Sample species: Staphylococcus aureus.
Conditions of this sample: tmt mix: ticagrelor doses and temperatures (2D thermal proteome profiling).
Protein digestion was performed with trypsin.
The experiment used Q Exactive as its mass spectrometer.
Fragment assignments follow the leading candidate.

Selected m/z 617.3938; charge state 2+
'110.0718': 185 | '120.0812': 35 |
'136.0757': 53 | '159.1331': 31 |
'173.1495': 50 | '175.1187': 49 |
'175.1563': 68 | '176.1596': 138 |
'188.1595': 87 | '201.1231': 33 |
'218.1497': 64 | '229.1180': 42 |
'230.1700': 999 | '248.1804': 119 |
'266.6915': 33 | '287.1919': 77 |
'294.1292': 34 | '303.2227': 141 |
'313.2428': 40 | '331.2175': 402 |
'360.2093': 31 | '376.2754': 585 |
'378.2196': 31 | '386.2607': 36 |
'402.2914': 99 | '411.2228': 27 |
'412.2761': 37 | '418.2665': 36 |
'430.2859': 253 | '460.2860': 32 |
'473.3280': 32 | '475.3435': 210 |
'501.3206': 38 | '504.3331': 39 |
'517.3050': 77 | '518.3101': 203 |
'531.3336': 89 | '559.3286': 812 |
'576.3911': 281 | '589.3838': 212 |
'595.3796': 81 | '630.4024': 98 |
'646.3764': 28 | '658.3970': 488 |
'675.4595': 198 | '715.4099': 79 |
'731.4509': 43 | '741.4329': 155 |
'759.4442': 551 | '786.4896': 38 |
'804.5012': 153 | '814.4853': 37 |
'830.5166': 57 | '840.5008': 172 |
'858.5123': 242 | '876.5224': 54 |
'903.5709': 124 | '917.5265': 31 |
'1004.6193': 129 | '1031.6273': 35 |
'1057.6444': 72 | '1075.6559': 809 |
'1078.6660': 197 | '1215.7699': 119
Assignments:
m/z 376.28: y1 +K[TMT6plex]
m/z 475.34: y2 +V
m/z 576.39: y3 +T
m/z 675.46: y4 +V
m/z 804.50: y5 +E
m/z 903.57: y6 +V
m/z 331.22: b1 +[TMT6plex]-T
m/z 430.29: b2 +V
m/z 559.33: b3 +E
m/z 658.40: b4 +V
m/z 759.44: b5 +T
m/z 858.51: b6 +V
m/z 786.49: y5-H2O
m/z 412.28: b2-H2O
m/z 741.43: b5-H2O
m/z 840.50: b6-H2O
m/z 303.22: a1
m/z 402.29: a2
m/z 531.33: a3
m/z 630.40: a4
m/z 731.45: a5
m/z 830.52: a6
m/z 201.12: VT internal
m/z 229.12: VE internal
m/z 230.17: tag ion
Proposed sequence: [TMT6plex]-TVEVTVK[TMT6plex]
P(correct): 0.99
PTMs: a TMT 6/10/11-plex tag on the N-terminus and a TMT 6/10/11-plex tag on K7; Monoisotopic mass: 1232.7746 Da; Error: -1.2 ppm; Intensity explained: 64%; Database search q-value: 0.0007; Protein match: Small ribosomal subunit protein uS11 (rpsK, P66356); Protein positions: 81-87; Precursor neutral mass: 1232.773 Da